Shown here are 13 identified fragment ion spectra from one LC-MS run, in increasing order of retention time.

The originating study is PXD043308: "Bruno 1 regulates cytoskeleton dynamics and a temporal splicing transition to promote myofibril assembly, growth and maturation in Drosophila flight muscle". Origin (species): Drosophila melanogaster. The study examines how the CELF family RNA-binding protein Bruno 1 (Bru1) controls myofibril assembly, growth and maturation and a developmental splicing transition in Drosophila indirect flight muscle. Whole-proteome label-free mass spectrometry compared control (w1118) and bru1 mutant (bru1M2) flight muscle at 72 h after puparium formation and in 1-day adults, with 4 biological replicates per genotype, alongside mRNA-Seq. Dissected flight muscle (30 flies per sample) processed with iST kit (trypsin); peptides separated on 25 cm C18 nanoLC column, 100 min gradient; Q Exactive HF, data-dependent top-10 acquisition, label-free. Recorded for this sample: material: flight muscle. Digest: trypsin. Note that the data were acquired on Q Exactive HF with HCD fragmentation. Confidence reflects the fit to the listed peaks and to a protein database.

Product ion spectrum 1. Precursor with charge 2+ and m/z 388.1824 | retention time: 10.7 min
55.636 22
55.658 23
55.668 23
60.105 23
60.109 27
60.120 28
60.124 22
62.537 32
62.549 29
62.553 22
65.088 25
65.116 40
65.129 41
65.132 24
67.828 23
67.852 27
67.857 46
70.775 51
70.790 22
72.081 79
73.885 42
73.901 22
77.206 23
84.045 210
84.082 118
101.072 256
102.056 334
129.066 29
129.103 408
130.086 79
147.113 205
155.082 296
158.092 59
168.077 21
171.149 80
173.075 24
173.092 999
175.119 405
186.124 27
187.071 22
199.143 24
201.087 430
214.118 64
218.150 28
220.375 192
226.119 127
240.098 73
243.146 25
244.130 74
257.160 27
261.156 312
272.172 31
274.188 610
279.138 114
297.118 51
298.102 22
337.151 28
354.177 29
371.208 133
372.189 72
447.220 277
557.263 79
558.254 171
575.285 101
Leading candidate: AEQGENK
ID confidence: fairly high
Modified residues: none
Neutral mass: 774.350 Da
Residues whose order the peaks leave open: A1-E2, G4-E5
Labelled peaks: 84.045 [immonium E-H2O] | 84.082 [immonium K-NH3] | 101.072 [immonium Q] | 102.056 [immonium E] | 129.103 [y(1)-H2O+] | 130.086 [y(1)-NH3+] | 147.113 [y(1)+] | 173.092 [a(2)+] | 201.087 [b(2)+] | 243.146 [y(2)-H2O+] | 244.130 [y(2)-NH3+] | 261.156 [y(2)+] | 279.138 [y(5)-H2O++] | 372.189 [y(3)-H2O+] | 447.220 [y(4)+] | 557.263 [y(5)-H2O+] | 558.254 [y(5)-NH3+] | 575.285 [y(5)+]

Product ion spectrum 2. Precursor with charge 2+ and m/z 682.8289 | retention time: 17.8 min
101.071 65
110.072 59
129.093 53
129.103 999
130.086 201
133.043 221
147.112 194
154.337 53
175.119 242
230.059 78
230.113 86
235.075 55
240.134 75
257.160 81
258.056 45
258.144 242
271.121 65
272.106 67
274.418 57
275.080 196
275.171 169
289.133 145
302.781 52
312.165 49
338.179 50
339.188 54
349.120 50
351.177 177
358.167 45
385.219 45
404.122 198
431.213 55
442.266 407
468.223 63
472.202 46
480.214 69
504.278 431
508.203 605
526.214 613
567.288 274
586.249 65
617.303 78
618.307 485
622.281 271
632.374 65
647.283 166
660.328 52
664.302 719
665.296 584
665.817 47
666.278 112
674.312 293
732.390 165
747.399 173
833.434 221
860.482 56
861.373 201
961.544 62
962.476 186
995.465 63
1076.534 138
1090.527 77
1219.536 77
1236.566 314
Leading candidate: KC[Carbamidomethyl]NETLDTQQK
ID confidence: high
Modified residues: carbamidomethylation on C2
Neutral mass: 1363.643 Da
Residues whose order the peaks leave open: L6-D7, T8-Q9
Labelled peaks: 101.071 [immonium Q] | 129.103 [y(1)-H2O+] | 130.086 [y(1)-NH3+] | 133.043 [immonium C(cam)] | 147.112 [y(1)+] | 257.160 [y(2)-H2O+] | 258.144 [y(2)-NH3+] | 271.121 [b(2)-H2O+] | 272.106 [b(2)-NH3+] | 275.171 [y(2)+] | 289.133 [b(2)+] | 385.219 [y(3)-H2O+] | 404.122 [internal-C[Carbamidomethyl]NE] | 431.213 [internal-TLDT] | 504.278 [y(4)+] | 674.312 [parent-NH3++] | 732.390 [y(6)+] | 833.434 [y(7)+] | 861.373 [b(7)+] | 962.476 [y(8)+] | 1076.534 [y(9)+] | 1219.536 [y(10)-NH3+] | 1236.566 [y(10)+]

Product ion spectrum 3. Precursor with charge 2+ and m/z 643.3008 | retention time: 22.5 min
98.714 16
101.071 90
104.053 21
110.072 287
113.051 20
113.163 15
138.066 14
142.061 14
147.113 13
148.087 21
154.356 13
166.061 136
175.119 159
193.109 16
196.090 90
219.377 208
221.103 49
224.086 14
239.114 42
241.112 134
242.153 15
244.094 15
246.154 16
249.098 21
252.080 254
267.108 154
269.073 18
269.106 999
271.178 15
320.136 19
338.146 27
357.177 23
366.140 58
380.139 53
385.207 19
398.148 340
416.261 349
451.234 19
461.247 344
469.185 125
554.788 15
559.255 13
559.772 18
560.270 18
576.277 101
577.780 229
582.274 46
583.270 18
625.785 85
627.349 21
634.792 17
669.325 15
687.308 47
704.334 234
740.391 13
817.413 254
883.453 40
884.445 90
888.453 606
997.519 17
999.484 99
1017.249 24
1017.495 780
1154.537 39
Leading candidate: MHEALQDSQAR
ID confidence: high
Modified residues: none
Protein match: IP12282p (CG13657, Q9VBT4)
Neutral mass: 1284.587 Da
Residues whose order the peaks leave open: S8-Q9
Labelled peaks: 101.071 [immonium Q] | 104.053 [immonium M] | 110.072 [immonium H] | 175.119 [y(1)+] | 239.114 [internal-HE-CO] | 241.112 [a(2)+] | 244.094 [internal-QD] | 246.154 [y(2)+] | 249.098 [internal-HE-H2O] | 267.108 [internal-HE] | 269.106 [b(2)+] | 320.136 [internal-HEA-H2O] | 338.146 [internal-HEA] | 357.177 [internal-LQD] | 380.139 [b(3)-H2O+] | 398.148 [b(3)+] | 461.247 [y(4)+] | 469.185 [b(4)+] | 576.277 [y(5)+] | 577.780 [y(10)++] | 582.274 [b(5)+] | 634.792 [parent-NH3++] | 687.308 [y(6)-NH3+] | 704.334 [y(6)+] | 817.413 [y(7)+] | 888.453 [y(8)+] | 999.484 [y(9)-H2O+] | 1017.495 [y(9)+]

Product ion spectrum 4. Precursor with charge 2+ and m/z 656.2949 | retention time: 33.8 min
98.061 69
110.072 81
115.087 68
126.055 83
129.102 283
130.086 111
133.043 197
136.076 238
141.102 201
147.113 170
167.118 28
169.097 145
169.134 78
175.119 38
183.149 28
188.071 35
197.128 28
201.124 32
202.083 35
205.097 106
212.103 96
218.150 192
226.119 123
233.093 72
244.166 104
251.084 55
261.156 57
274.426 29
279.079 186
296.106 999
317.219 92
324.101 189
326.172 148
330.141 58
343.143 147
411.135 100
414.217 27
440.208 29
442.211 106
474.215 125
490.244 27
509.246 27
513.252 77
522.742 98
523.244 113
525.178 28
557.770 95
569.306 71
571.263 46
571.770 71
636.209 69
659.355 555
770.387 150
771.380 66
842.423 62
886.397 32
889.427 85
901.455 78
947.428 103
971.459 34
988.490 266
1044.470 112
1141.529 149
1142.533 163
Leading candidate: C[Carbamidomethyl]YSNQPNMVAK
ID confidence: high
Modified residues: carbamidomethylation on C1
Protein match: Protein Obscurin (Obsc, A8DYP0)
Neutral mass: 1310.575 Da
Residues whose order the peaks leave open: C1-Y2, P6-M8
Labelled peaks: 129.102 [y(1)-H2O+] | 130.086 [y(1)-NH3+] | 133.043 [a(1)+] | 136.076 [immonium Y] | 147.113 [y(1)+] | 201.124 [y(2)-NH3+] | 202.083 [internal-SN] | 212.103 [internal-PN] | 218.150 [y(2)+] | 226.119 [internal-QP] | 296.106 [a(2)+] | 317.219 [y(3)+] | 324.101 [b(2)+] | 330.141 [internal-SNQ] | 343.143 [internal-PNM] | 411.135 [b(3)+] | 442.211 [internal-PNMV] | 513.252 [internal-PNMVA] | 525.178 [b(4)+] | 636.209 [b(5)-NH3+] | 659.355 [y(6)+] | 770.387 [y(7)-NH3+] | 901.455 [y(8)+] | 971.459 [y(9)-NH3+] | 988.490 [y(9)+]

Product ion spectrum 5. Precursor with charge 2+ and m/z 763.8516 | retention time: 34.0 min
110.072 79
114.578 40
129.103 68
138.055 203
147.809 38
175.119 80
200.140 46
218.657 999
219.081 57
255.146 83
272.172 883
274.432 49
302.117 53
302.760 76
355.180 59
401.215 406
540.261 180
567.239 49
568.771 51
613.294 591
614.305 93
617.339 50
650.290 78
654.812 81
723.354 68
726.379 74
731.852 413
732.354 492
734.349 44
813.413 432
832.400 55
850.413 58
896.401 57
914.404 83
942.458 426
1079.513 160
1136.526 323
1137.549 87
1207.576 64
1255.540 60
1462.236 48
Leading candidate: AM[Oxidation]TAGHESLPDEPR
ID confidence: high
Modified residues: oxidation on M2
Protein match: Titin (sls, Q9I7U4)
Neutral mass: 1525.689 Da
Residues whose order the peaks leave open: A1-M2, P10-D11
Labelled peaks: 110.072 [immonium H] | 175.119 [y(1)+] | 219.081 [b(2)+] | 255.146 [y(2)-NH3+] | 272.172 [y(2)+] | 302.117 [b(3)-H2O+] | 401.215 [y(3)+] | 540.261 [y(9)++] | 567.239 [b(6)-H2O+] | 568.771 [y(10)++] | 613.294 [y(5)+] | 650.290 [b(7)-CH4SO+] | 654.812 [y(12)++] | 726.379 [y(6)+] | 731.852 [parent-CH4SO++] | 732.354 [parent-CH4SO++ M+1] | 813.413 [y(7)+] | 896.401 [b(9)-H2O+] | 914.404 [b(9)+] | 942.458 [y(8)+] | 1079.513 [y(9)+] | 1136.526 [y(10)+] | 1207.576 [y(11)+] | 1255.540 [b(12)+]

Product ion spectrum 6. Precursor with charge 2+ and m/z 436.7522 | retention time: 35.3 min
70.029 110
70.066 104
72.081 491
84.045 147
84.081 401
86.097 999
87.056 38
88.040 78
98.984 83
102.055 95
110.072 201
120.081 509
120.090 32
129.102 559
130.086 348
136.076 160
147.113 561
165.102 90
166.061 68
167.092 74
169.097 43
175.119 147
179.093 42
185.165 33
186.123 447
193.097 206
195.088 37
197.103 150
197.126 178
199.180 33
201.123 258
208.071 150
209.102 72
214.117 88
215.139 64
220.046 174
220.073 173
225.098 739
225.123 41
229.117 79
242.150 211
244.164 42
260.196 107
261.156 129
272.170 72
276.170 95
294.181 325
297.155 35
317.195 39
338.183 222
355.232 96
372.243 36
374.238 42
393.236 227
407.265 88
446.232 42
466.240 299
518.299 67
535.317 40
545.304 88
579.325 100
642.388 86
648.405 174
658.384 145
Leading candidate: SHLQIFK
ID confidence: high
Modified residues: none
Protein match: Maltase A1 (Mal-A1, P07190)
Neutral mass: 871.490 Da
Residues whose order the peaks leave open: none
Labelled peaks: 84.045 [immonium Q-NH3] | 84.081 [immonium K-NH3] | 86.097 [immonium L/I] | 110.072 [immonium H] | 120.081 [immonium F] | 129.102 [y(1)-H2O+] | 130.086 [y(1)-NH3+] | 147.113 [y(1)+] | 197.103 [a(2)+] | 225.098 [b(2)+] | 242.150 [internal-LQ] | 276.170 [y(2)-H2O+] | 294.181 [y(2)+] | 338.183 [b(3)+] | 355.232 [internal-LQI] | 393.236 [y(6)++] | 407.265 [y(3)+] | 466.240 [b(4)+] | 518.299 [y(4)-NH3+] | 535.317 [y(4)+] | 579.325 [b(5)+] | 648.405 [y(5)+]

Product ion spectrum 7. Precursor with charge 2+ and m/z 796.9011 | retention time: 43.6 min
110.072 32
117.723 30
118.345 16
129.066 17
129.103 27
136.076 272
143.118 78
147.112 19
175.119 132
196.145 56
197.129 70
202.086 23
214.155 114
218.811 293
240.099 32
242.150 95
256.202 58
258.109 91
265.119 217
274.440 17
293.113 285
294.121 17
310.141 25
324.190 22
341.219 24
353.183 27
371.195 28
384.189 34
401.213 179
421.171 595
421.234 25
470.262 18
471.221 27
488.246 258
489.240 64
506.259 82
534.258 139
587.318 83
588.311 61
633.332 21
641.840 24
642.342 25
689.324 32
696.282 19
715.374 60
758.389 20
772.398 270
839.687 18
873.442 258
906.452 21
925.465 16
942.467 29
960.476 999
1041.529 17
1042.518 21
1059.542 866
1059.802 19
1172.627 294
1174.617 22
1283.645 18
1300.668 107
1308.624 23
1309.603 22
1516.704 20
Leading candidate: YEQIVSTGQVSPER
ID confidence: high
Modified residues: none
Neutral mass: 1591.788 Da
Residues whose order the peaks leave open: Y1-E2, P12-E13
Labelled peaks: 136.076 [immonium Y] | 175.119 [y(1)+] | 214.155 [internal-QI-CO] | 240.099 [internal-EQ-H2O] | 242.150 [internal-QI] | 258.109 [internal-EQ] | 265.119 [a(2)+] | 293.113 [b(2)+] | 341.219 [internal-QIV] | 353.183 [internal-EQI-H2O] | 371.195 [internal-EQI] | 384.189 [y(3)-NH3+] | 401.213 [y(3)+] | 421.171 [b(3)+] | 470.262 [internal-EQIV] | 471.221 [y(4)-NH3+] | 488.246 [y(4)+] | 506.259 [a(4)+] | 534.258 [b(4)+] | 587.318 [y(5)+] | 633.332 [b(5)+] | 641.840 [y(12)-H2O++] | 642.342 [y(12)-H2O++ M+1] | 715.374 [y(6)+] | 772.398 [y(7)+] | 873.442 [y(8)+] | 942.467 [y(9)-H2O+] | 960.476 [y(9)+] | 1041.529 [y(10)-H2O+] | 1042.518 [y(10)-NH3+] | 1059.542 [y(10)+] | 1172.627 [y(11)+]

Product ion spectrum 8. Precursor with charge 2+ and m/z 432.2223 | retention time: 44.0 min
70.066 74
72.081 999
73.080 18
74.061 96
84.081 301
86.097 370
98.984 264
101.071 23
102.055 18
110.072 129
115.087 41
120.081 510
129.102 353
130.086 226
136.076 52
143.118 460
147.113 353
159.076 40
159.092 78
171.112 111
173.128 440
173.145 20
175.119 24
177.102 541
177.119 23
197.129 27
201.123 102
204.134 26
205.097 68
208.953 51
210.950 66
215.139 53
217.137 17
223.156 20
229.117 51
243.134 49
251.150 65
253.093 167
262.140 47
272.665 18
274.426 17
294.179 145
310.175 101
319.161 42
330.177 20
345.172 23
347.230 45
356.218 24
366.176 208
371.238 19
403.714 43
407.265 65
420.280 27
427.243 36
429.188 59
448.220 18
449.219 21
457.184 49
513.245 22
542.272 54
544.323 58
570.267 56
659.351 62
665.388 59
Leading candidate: GFDHLFK
ID confidence: high
Modified residues: none
Protein match: LD21953p (Rab35, Q9W5X0)
Neutral mass: 862.430 Da
Residues whose order the peaks leave open: none
Labelled peaks: 84.081 [immonium K-NH3] | 86.097 [immonium L/I] | 110.072 [immonium H] | 120.081 [immonium F] | 129.102 [y(1)-H2O+] | 130.086 [y(1)-NH3+] | 147.113 [y(1)+] | 177.102 [a(2)+] | 205.097 [b(2)+] | 272.665 [y(4)++] | 294.179 [y(2)+] | 330.177 [y(5)++] | 366.176 [internal-DHL] | 403.714 [y(6)++] | 407.265 [y(3)+] | 429.188 [a(4)+] | 457.184 [b(4)+] | 513.245 [internal-FDHL] | 542.272 [a(5)+] | 544.323 [y(4)+] | 570.267 [b(5)+] | 659.351 [y(5)+]

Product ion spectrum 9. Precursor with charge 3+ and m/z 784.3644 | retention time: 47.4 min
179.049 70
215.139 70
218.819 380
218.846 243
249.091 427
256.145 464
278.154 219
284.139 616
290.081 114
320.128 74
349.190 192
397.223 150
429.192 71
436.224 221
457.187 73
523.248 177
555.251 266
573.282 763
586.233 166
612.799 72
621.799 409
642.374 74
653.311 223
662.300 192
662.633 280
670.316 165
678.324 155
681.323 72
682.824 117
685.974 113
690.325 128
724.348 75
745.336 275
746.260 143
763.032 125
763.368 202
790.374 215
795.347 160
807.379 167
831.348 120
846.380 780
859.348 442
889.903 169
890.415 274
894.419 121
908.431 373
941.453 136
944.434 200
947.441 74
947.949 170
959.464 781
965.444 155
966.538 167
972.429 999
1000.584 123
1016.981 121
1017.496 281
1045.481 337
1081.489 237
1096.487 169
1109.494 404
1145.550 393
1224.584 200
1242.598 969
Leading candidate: M[Oxidation]TAHEC[Carbamidomethyl]LLHPWLTGDHSAMK
ID confidence: high
Modified residues: oxidation on M1 and carbamidomethylation on C6
Protein match: Bent, isoform F (bt, D1YSG0)
Neutral mass: 2350.071 Da
Residues whose order the peaks leave open: M1-T2, G14-D15, M19-K20
Labelled peaks: 215.139 [internal-LT] | 249.091 [b(2)+] | 256.145 [internal-PW-CO] | 278.154 [y(2)+] | 284.139 [internal-PW] | 290.081 [internal-EC[Carbamidomethyl]] | 320.128 [b(3)+] | 349.190 [y(3)+] | 397.223 [internal-PWL] | 429.192 [a(4)+] | 436.224 [y(4)+] | 457.187 [b(4)+] | 555.251 [b(9)++] | 573.282 [y(5)+] | 586.233 [b(5)+] | 612.799 [y(11)-H2O++] | 621.799 [y(11)++] | 670.316 [internal-PWLTGD] | 681.323 [y(12)-H2O++] | 690.325 [y(12)++] | 745.336 [y(7)+] | 746.260 [b(6)+] | 763.032 [parent-CH4SO+++] | 763.368 [parent-CH4SO+++ M+1] | 795.347 [b(7)-CH4SO+] | 831.348 [a(7)+] | 846.380 [y(8)+] | 859.348 [b(7)+] | 889.903 [b(15)++] | 908.431 [b(8)-CH4SO+] | 941.453 [y(9)-H2O+] | 944.434 [a(8)+] | 947.949 [y(16)++] | 959.464 [y(9)+] | 972.429 [b(8)+] | 1081.489 [a(9)+] | 1109.494 [b(9)+] | 1145.550 [y(10)+] | 1224.584 [y(11)-H2O+] | 1242.598 [y(11)+]

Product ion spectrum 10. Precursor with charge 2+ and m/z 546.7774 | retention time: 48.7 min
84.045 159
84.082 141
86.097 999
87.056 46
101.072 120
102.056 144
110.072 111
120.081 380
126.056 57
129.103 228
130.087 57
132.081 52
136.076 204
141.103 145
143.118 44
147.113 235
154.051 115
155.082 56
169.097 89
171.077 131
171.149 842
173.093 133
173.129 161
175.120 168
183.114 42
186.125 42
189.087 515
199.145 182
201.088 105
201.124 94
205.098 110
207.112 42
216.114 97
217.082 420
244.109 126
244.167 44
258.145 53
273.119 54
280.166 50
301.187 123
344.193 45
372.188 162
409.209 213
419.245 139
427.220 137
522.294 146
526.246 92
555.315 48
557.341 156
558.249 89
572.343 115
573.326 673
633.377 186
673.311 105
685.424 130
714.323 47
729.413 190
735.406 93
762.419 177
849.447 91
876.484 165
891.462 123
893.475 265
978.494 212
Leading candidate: SEFGVPSIEK
ID confidence: fairly high
Modified residues: none
Protein match: Elongation factor Tu, mitochondrial (mEFTu2, Q7K3V6)
Neutral mass: 1091.540 Da
Residues whose order the peaks leave open: S1-E2, G4-V5, P6-E9
Labelled peaks: 84.045 [immonium E-H2O] | 84.082 [immonium K-NH3] | 86.097 [immonium L/I] | 102.056 [immonium E] | 120.081 [immonium F] | 129.103 [y(1)-H2O+] | 130.087 [y(1)-NH3+] | 147.113 [y(1)+] | 189.087 [a(2)+] | 217.082 [b(2)+] | 258.145 [y(2)-H2O+] | 427.220 [internal-PSIE] | 555.315 [y(5)-H2O+] | 573.326 [y(5)+] | 729.413 [y(7)+] | 876.484 [y(8)+]
Further peaks fit a co-eluting peptide: AYVHNELQIASIGPK [z=3] - 244.167 [y(2)+] | 301.187 [y(3)+] | 572.343 [y(6)+] | 685.424 [y(7)+] | 714.323 [b(6)+]

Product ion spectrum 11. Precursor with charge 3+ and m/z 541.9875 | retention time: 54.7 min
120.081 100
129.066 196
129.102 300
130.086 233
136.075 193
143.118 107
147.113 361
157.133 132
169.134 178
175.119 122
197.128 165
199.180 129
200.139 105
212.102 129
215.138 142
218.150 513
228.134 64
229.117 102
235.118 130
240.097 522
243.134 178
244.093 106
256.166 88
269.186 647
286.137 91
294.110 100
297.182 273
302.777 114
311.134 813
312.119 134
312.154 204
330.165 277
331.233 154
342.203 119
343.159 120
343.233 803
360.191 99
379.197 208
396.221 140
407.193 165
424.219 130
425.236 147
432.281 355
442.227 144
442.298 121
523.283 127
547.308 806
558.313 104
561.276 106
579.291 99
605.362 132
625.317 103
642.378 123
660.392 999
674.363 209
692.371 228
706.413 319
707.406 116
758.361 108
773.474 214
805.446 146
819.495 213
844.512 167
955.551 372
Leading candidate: VAPHSSIILTYVPVK
ID confidence: high
Modified residues: none
Protein match: alpha-glucosidase (CD98hc, A0A0B4KGE4)
Neutral mass: 1622.941 Da
Residues whose order the peaks leave open: V1-S6, P13-V14
Labelled peaks: 129.102 [y(1)-H2O+] | 130.086 [y(1)-NH3+] | 136.075 [immonium Y] | 143.118 [a(2)+] | 147.113 [y(1)+] | 343.233 [y(3)+] | 360.191 [internal-YVP] | 442.298 [y(4)+] | 561.276 [b(6)-H2O+] | 579.291 [b(6)+] | 605.362 [y(5)+] | 674.363 [b(7)-H2O+] | 692.371 [b(7)+] | 706.413 [y(6)+] | 805.446 [b(8)+] | 819.495 [y(7)+]

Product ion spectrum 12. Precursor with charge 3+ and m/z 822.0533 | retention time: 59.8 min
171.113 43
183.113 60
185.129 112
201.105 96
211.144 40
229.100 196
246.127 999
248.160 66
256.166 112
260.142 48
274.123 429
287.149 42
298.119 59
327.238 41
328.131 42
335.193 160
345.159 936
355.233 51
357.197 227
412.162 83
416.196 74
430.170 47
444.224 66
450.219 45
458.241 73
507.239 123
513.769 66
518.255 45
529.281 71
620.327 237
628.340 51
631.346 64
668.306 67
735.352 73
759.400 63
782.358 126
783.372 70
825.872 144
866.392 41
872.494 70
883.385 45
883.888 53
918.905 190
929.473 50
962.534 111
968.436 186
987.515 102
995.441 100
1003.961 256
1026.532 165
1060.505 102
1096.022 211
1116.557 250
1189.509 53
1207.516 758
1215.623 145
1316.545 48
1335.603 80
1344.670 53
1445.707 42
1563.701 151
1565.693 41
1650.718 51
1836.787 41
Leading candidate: C[Carbamidomethyl]LALAVADSPMKPDEMDLGDSTK
ID confidence: high
Modified residues: carbamidomethylation on C1
Protein match: Calcium-transporting ATPase sarcoplasmic/endoplasmic reticulum type (SERCA, P22700)
Neutral mass: 2463.138 Da
Residues whose order the peaks leave open: C1-L2, P10-M11, P13-D14, T22-K23
Labelled peaks: 171.113 [internal-AV] | 185.129 [internal-LA] | 201.105 [internal-PM-CO] | 229.100 [internal-PM] | 246.127 [a(2)+] | 248.160 [y(2)+] | 256.166 [internal-ALA] | 260.142 [internal-MK] | 274.123 [b(2)+] | 335.193 [y(3)+] | 345.159 [b(3)+] | 355.233 [internal-ALAV] | 357.197 [internal-PMK] | 450.219 [y(4)+] | 458.241 [b(4)+] | 507.239 [y(5)+] | 529.281 [b(5)+] | 620.327 [y(6)+] | 628.340 [b(6)+] | 668.306 [y(12)++] | 735.352 [y(7)+] | 782.358 [y(14)++] | 825.872 [y(15)++] | 866.392 [y(8)+] | 883.385 [y(16)++] | 883.888 [y(16)++ M+1] | 918.905 [y(17)++] | 968.436 [y(18)++] | 995.441 [y(9)+] | 1003.961 [y(19)++] | 1060.505 [y(20)++] | 1096.022 [y(21)++] | 1189.509 [y(11)-H2O+] | 1207.516 [y(11)+] | 1335.603 [y(12)+] | 1563.701 [y(14)+] | 1650.718 [y(15)+] | 1836.787 [y(17)+]

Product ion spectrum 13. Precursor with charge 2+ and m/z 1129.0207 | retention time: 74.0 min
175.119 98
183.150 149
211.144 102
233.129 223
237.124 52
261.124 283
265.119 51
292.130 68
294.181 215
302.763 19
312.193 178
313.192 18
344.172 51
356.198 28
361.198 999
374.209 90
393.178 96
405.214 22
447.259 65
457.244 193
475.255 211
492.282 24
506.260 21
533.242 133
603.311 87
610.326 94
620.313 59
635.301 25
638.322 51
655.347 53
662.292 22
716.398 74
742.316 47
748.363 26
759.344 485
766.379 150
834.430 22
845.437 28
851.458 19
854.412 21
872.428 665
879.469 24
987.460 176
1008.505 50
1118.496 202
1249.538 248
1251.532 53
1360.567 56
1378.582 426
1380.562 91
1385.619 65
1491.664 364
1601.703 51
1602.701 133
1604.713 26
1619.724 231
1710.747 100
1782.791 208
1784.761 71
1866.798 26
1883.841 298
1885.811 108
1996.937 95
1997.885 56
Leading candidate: YPITYQIEMMDLPEGDWR
ID confidence: high
Modified residues: none
Protein match: Protein Obscurin (Obsc, A8DYP0)
Neutral mass: 2256.027 Da
Residues whose order the peaks leave open: Y1-P2, G15-D16
Labelled peaks: 175.119 [y(1)+] | 183.150 [internal-PI-CO] | 211.144 [internal-PI] | 233.129 [a(2)+] | 237.124 [internal-TY-CO] | 261.124 [b(2)+] | 265.119 [internal-TY] | 292.130 [internal-YQ] | 294.181 [internal-PIT-H2O] | 312.193 [internal-PIT] | 344.172 [y(2)-NH3+] | 356.198 [b(3)-H2O+] | 361.198 [y(2)+] | 374.209 [b(3)+] | 393.178 [internal-TYQ] | 405.214 [internal-YQI] | 447.259 [a(4)+] | 457.244 [b(4)-H2O+] | 475.255 [b(4)+] | 506.260 [internal-ITYQ] | 533.242 [y(4)+] | 603.311 [internal-PITYQ] | 610.326 [a(5)+] | 620.313 [b(5)-H2O+] | 638.322 [b(5)+] | 662.292 [y(5)+] | 716.398 [internal-PITYQI] | 742.316 [y(6)-NH3+] | 748.363 [b(6)-H2O+] | 759.344 [y(6)+] | 766.379 [b(6)+] | 854.412 [y(7)-H2O+] | 872.428 [y(7)+] | 879.469 [b(7)+] | 987.460 [y(8)+] | 1008.505 [b(8)+] | 1118.496 [y(9)+] | 1249.538 [y(10)+] | 1360.567 [y(11)-H2O+] | 1378.582 [y(11)+] | 1385.619 [b(11)+] | 1491.664 [y(12)+] | 1601.703 [y(13)-H2O+] | 1602.701 [y(13)-NH3+] | 1619.724 [y(13)+] | 1782.791 [y(14)+] | 1866.798 [y(15)-NH3+] | 1883.841 [y(15)+] | 1996.937 [y(16)+]